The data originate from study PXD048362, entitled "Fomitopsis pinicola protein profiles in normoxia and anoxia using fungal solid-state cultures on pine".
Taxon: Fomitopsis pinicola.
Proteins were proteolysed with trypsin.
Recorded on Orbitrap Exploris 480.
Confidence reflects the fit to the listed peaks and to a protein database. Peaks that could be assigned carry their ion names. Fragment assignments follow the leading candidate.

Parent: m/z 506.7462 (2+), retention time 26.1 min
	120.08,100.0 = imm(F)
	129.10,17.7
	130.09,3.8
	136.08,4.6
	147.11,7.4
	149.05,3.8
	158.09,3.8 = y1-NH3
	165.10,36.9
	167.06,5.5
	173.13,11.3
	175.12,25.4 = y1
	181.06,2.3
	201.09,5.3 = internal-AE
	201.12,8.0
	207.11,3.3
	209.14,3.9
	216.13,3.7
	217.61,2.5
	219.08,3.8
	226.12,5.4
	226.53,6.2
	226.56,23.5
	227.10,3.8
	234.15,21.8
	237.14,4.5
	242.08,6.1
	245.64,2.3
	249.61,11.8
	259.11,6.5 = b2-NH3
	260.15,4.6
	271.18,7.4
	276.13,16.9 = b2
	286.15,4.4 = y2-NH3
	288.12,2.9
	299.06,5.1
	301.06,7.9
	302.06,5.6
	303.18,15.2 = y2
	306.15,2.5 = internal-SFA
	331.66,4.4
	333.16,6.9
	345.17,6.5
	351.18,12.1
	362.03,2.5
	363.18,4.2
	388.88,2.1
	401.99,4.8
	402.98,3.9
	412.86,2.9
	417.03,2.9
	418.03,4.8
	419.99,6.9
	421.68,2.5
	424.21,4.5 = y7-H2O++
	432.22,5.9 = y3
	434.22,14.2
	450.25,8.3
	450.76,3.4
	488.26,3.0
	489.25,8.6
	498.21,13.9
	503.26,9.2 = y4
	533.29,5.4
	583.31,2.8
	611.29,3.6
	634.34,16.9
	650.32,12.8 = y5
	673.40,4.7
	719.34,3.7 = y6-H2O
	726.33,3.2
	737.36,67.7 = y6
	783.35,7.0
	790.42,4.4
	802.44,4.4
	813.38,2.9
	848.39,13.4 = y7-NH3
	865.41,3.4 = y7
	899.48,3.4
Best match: FQSFAEQR
ID confidence: near certain
Mods: none; Theoretical neutral mass: 1011.4774 Da; Mass error: +0.4 ppm; Intensity explained: 42%; Cleavages seen: 7 of 7; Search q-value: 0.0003; Neutral mass: 1011.478 Da
Likely also present: HVNM(ox)LDGVTVAESK, charge 3, m/z 505.92; its peaks: 147.11 is y1; 234.15 is y2; 237.14 is b2; 351.18 is b3; 434.22 is y4; 498.21 is b4; 533.29 is y5; 611.29 is b5; 634.34 is y6; 783.35 is b7